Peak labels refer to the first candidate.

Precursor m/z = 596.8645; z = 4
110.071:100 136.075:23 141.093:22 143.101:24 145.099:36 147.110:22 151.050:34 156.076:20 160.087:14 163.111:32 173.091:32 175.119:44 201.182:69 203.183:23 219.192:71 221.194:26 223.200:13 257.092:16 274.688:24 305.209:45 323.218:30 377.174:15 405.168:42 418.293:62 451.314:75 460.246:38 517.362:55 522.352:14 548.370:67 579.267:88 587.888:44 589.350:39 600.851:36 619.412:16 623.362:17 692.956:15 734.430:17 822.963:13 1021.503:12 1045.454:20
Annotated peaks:
mz,ion
451.314,y1
548.370,y2
274.688,y2++
734.430,y4
623.362,y11+++
418.293,b1
517.362,b2
587.888,b5++
692.956,b7++
589.350,b10+++
110.071,imm(H)
305.209,cleaved tag
Suggested sequence: [iTRAQ8plex]-LVPQK[iTRAQ8plex]PLHEDAPK[iTRAQ8plex] [99%]
Modifications: an iTRAQ 8-plex tag on the N-terminus, an iTRAQ 8-plex tag on K5 and an iTRAQ 8-plex tag on K13
Elemental formula: C88[13C]21H182N27[15N]3O28
Calculated mass: 2383.4355 Da
Mass error: -2.8 ppm
Explained intensity: 40%
Cleavages seen: 8 of 12
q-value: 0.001
From protein: transketolase (C7M84_021151, A0A423SA92)
Observed mass: 2383.429 Da
Cleavage: one end was not made by the enzyme
Stretches of unproven order: P3-K5, P6-L7, H8-E9

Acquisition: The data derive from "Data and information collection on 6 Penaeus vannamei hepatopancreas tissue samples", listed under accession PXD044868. The sample was obtained from Penaeus vannamei. The sample: material: hepatopancreas; treatment: white spot syndrome virus infection; time: 12 h post infection. Enzyme used for proteolysis: trypsin. Source instrument: Q Exactive HF.